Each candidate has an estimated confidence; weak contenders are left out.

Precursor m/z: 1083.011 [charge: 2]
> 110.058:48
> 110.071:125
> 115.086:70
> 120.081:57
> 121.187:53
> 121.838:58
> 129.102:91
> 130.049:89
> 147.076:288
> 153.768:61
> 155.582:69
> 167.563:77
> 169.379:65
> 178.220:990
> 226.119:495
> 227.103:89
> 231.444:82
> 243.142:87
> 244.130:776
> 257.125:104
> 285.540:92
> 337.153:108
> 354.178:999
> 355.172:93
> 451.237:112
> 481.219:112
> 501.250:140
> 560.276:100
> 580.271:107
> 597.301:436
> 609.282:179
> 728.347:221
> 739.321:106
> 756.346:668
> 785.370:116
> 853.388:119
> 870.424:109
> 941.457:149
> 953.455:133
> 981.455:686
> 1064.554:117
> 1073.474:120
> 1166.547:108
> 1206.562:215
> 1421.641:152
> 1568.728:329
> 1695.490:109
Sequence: HSQQQFPQPQQSFPQQPQ - high, 99%
PTMs: none
Formula: C95H137N29O30
Share of listed intensity explained: 71%
Cleavages seen: 10 of 17
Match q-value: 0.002
Protein: Bifunctional inhibitor/plant lipid transfer protein/seed storage helical domain-containing protein (LOC123396758, A0A8I6WNF0)
Position in protein: 47-64
Protein's organism: Hordeum vulgare
Observed mass: 2164.007 Da
Residues whose order the peaks leave open: H1-Q4, P9-Q10, Q11-S12, P14-Q16
Annotated peaks:
110.071	H immonium
120.081	F immonium
130.049	y1-17
147.076	y1
226.119	y2-18
227.103	y2-17
244.130	y2
257.125	QQ internal
354.178	y3-18
481.219	b4
501.250	QQFP internal
580.271	y5-17
597.301	y5
609.282	b5
728.347	a6
739.321	b6-17
756.346	b6
853.388	b7
941.457	y8-18
953.455	a8
981.455	b8
1166.547	y10-18
1206.562	b10
1421.641	b12
1568.728	b13

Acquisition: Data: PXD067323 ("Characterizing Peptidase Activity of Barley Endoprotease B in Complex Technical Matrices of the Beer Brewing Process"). Organisms in this study: Hordeum vulgare subsp. vulgare and Komagataella phaffii. Barley, malt, wort and beer extracts buffer-exchanged (10 kDa), incubated with r-HvEPB or water (42 °C, 24 h), heat-inactivated; <10 kDa peptidome permeate collected, dried; LC-MS/MS on Orbitrap Fusion Lumos. There was no protease digestion in this experiment. Instrument: Orbitrap Fusion Lumos, HCD.